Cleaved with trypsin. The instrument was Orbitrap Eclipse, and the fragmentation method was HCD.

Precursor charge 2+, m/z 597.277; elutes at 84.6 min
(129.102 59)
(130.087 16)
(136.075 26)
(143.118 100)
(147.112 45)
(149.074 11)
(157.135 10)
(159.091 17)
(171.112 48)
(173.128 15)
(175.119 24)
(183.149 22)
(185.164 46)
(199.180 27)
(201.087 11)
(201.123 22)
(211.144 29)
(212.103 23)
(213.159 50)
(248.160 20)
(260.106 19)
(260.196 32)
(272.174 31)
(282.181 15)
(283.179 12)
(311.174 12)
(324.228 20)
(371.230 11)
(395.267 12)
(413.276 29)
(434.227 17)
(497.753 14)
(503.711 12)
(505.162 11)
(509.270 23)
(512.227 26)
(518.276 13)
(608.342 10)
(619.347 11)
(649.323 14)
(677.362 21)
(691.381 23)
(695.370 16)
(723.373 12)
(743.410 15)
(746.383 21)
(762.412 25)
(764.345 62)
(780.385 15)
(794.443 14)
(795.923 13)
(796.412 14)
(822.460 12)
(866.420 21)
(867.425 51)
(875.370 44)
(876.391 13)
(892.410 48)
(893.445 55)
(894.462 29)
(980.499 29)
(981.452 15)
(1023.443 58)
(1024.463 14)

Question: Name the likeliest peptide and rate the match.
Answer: GLMQDMEELK - 0.99

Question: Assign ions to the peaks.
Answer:
y1-H2O	129.10
y1-NH3	130.09
a2	143.12
y1	147.11
b2	171.11
y2	260.20
y3-H2O	371.23
y8-NH3++	503.71
int(DMEE)	505.16
y8++	512.23
y4	518.28
y5	649.32
y6	764.35
y7-NH3	875.37
y7	892.41
y8	1023.44

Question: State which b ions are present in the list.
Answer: b2.

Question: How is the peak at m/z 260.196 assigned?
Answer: Peak at m/z 260.196, assigned y2: the last 2 residues (LK), charge 1+.

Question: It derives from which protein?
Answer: CAP-Gly domain-containing linker protein 1 isoform X1 (Clip1, A0A9J7GTR7), residues 1066 to 1075; it is shared, with other genes numbering 2.